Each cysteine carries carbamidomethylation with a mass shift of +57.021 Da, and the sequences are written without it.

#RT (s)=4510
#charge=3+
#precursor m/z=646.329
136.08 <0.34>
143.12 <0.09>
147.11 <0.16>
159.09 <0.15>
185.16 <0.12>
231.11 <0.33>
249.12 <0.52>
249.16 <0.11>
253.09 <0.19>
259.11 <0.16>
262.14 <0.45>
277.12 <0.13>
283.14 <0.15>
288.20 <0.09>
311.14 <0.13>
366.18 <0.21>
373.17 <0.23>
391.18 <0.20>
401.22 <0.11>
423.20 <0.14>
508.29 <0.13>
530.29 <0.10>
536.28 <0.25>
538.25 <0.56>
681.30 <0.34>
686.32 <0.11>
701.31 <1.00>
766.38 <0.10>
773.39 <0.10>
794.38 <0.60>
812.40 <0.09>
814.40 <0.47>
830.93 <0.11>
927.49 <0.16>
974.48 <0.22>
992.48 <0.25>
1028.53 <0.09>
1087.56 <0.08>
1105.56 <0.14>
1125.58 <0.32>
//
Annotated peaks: 147.11 is y1 +K | 262.14 is y2 +D | 391.18 is y3 +E | 538.25 is y4 +F | 701.31 is y5 +Y | 814.40 is y6 +I | 927.49 is y7 +L | 1028.53 is y8 +T | 1125.58 is y9 +P | 830.93 is y14^2+ | 277.12 is b2 +EF | 812.40 is b7 | 373.17 is y3-H2O | 259.11 is b2-H2O | 681.30 is b6-H2O | 794.38 is b7-H2O | 992.48 is b9-H2O | 1105.56 is b10-H2O | 249.12 is a2 | 253.09 is DH internal | 283.14 is YF-CO internal | 311.14 is YF internal | 366.18 is IDH internal | 423.20 is GIDH internal | 136.08 is Y immonium
Candidate: EFGIDHLPTLIYFEDK
P(correct): 99%
Runners-up: nothing close
Calculated mass: 1935.9618 Da
Bond coverage: 10 of 15
Taxon: Psylliodes chrysocephalus
Measured neutral mass: 1935.965 Da

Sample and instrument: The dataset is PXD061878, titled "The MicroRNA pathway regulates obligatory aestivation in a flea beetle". Sample organism: Psylliodes chrysocephalus. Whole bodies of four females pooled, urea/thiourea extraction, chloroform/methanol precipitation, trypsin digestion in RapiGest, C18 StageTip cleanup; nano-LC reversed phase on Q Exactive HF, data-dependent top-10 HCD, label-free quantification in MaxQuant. Digestion enzyme: trypsin. The technique used to fragment the peptides was HCD.